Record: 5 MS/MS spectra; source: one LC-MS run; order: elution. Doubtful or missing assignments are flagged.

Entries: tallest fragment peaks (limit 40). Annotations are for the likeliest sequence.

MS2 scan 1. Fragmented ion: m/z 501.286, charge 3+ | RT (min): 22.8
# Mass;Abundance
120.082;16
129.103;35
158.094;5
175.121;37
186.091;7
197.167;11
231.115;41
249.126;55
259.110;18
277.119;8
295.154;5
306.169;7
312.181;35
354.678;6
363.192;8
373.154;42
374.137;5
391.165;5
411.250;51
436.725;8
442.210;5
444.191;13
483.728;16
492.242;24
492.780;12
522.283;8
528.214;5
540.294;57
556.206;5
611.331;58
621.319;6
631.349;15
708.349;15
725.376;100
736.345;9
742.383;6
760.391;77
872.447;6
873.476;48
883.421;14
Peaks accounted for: 129.103 y1-H2O
Candidate sequences:
#1 KLNVTEQEK[+57.0215]IDK, probability 10%
#2 KLNVTEQEKID[+57.0215]K, probability 10%
#3 KLNVTE[+57.0215]QEKIDK, probability 10%
#4 KLNVTEQE[+57.0215]KIDK, probability 10%
These differ only in where the modification sits.

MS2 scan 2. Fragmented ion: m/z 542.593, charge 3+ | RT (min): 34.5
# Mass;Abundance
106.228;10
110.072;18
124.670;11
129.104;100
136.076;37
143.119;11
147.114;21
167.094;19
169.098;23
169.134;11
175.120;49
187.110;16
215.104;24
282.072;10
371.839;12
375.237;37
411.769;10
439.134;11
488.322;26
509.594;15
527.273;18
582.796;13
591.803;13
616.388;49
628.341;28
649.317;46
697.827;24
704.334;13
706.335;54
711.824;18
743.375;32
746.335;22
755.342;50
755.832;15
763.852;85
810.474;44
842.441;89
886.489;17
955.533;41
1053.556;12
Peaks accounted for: 175.120 y1 | 375.237 y3 | 488.322 y4 | 616.388 y5 | 810.474 y6 | 1053.556 y8 | 527.273 y8(2+) | 591.803 y9(2+) | 649.317 y10(2+) | 706.335 y11(2+) | 763.852 y12(2+) | 215.104 b2 | 582.796 y9-H2O(2+) | 697.827 y11-NH3(2+) | 755.342 y12-NH3(2+) | 187.110 a2 | 110.072 imm. H
Candidate sequences:
#1 VDNDENEH[+57.0215]QLSLR, probability 75%

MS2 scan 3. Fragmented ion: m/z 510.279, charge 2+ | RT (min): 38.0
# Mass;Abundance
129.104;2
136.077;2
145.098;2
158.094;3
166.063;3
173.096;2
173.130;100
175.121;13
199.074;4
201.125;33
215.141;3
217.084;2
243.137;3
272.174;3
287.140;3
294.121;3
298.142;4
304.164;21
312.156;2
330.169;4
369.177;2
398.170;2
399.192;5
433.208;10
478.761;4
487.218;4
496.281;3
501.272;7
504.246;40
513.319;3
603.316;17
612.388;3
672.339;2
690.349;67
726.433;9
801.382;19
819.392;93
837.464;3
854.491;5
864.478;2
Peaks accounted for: 175.121 y1 | 272.174 y2 | 513.319 y4 | 612.388 y5 | 726.433 y6 | 854.491 y7 | 166.063 b1 | 294.121 b2 | 158.094 y1-NH3 | 837.464 y7-NH3 | 501.272 prec-H2O(2+)
Candidate sequences:
#1 [+27.9949]-HQNVQLPR, probability 40%

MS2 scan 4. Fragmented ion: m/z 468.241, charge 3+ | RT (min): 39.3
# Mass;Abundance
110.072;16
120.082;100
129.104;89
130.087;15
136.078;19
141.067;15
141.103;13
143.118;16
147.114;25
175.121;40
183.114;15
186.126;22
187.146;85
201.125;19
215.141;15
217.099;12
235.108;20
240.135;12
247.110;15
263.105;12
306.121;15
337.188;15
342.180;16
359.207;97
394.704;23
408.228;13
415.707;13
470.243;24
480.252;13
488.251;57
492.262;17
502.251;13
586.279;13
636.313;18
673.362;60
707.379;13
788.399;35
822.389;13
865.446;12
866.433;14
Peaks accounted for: 147.114 y1 | 408.228 y3 | 502.251 y8(2+) | 215.141 b2 | 129.104 y1-H2O | 130.087 y1-NH3 | 586.279 y10-NH3(2+) | 187.146 a2 | 110.072 imm. H | 120.082 imm. F
Candidate sequences:
#1 TIQGHLQ[+0.9840]SENFK, probability 70%

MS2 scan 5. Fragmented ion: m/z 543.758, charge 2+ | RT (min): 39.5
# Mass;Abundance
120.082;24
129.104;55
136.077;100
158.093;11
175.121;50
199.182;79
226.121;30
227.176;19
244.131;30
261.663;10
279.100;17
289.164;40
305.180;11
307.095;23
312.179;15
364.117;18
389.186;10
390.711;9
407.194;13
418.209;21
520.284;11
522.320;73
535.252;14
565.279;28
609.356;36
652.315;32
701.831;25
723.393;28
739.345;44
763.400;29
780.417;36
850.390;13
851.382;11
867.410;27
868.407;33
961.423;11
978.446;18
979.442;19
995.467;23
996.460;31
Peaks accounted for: 175.121 y1 | 312.179 y2 | 522.320 y4 | 261.663 y4(2+) | 609.356 y5 | 305.180 y5(2+) | 723.393 y6 | 780.417 y7 | 390.711 y7(2+) | 307.095 b2 | 364.117 b3 | 158.093 y1-NH3 | 279.100 a2 | 136.077 imm. Y
Candidate sequences:
#1 [+27.9949]-DYGNSPLHR, probability 85%
Modified residues: formylation on the N-terminus
Formula: C46H67N15O16
Explained intensity: 39%
Backbone bonds with an ion: 6 of 8

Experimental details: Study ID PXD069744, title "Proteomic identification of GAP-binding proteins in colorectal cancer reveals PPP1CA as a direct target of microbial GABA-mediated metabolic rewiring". Sample organism: Homo sapiens. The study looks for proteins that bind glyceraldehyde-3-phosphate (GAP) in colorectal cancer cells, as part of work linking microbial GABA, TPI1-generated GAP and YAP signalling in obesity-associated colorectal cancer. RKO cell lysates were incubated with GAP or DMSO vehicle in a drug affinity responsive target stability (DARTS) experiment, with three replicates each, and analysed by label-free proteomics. RKO lysates incubated with GAP or DMSO (DARTS), SDS-PAGE, in-gel reduction, alkylation and trypsin digestion; nanoLC C18 30-min gradient, data-dependent MS/MS on Orbitrap, label-free. The peptides come from proteins digested with trypsin. Fragment spectra were generated by HCD and measured on Orbitrap Fusion Lumos.